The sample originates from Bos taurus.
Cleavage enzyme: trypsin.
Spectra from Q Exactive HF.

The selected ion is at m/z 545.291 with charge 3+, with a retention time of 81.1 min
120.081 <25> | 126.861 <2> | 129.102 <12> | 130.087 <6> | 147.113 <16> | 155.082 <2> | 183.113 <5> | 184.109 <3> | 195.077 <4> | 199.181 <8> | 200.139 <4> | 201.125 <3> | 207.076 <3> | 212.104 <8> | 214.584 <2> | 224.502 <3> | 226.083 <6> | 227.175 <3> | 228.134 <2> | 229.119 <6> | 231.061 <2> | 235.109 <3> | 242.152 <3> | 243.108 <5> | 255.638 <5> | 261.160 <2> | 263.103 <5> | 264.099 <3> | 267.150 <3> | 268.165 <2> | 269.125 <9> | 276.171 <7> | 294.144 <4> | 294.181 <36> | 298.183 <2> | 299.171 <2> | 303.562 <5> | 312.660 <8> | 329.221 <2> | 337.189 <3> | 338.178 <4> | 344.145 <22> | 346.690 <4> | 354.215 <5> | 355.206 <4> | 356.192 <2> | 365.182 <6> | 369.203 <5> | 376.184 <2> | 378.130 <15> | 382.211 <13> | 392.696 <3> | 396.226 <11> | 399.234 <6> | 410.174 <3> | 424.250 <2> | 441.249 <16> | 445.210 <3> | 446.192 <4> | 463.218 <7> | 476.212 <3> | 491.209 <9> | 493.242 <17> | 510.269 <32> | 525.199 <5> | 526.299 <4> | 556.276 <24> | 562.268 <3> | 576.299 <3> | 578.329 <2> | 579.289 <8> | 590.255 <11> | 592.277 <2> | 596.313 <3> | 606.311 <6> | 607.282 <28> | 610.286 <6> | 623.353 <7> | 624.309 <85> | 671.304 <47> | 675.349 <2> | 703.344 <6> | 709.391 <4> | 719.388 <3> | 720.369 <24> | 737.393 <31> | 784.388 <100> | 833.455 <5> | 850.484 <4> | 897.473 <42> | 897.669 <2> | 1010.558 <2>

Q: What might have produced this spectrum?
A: NPGLQNLLLDDFFK
Certainty: 0.98

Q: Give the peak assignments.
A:
120.081	immonium F
129.102	y1-18
130.087	y1-17
147.113	y1
155.082	PG internal
184.109	a2
195.077	b2-17
199.181	LL-28 internal
200.139	NL-28 internal
201.125	LD-28 internal
212.104	b2
227.175	LL internal
228.134	NL internal
229.119	LD internal
231.061	DD internal
235.109	DF-28 internal
242.152	LQ internal
243.108	QN internal
263.103	DF internal
268.165	PGL internal
269.125	b3
276.171	y2-18
294.181	y2
299.171	GLQ internal
344.145	LDD internal
354.215	a4
356.192	LQN internal
365.182	b4-17
378.130	DDF internal
382.211	b4
392.696	y6(2+)
396.226	PGLQ internal
410.174	DFF internal
441.249	y3
493.242	b5-17
510.269	b5
525.199	DDFF internal
556.276	y4
596.313	a6
607.282	b6-17
623.353	PGLQNL internal
624.309	b6
671.304	y5
719.388	b7-18
720.369	b7-17
737.393	b7
784.388	y6
833.455	b8-17
850.484	b8
897.473	y7
1010.558	y8

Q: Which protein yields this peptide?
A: 6-phosphogluconate dehydrogenase, decarboxylating (PGD, A0A3S5ZPM3), residues 459 to 472; it is shared, with other genes numbering 1.

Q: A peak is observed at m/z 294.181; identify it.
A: The peak at m/z 294.181 is assigned to y2, which represents the last 2 residues (FK), charge 1+.

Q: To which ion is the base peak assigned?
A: m/z 784.388 is assigned as y6, that is, the last 6 residues (LDDFFK), charge 1+.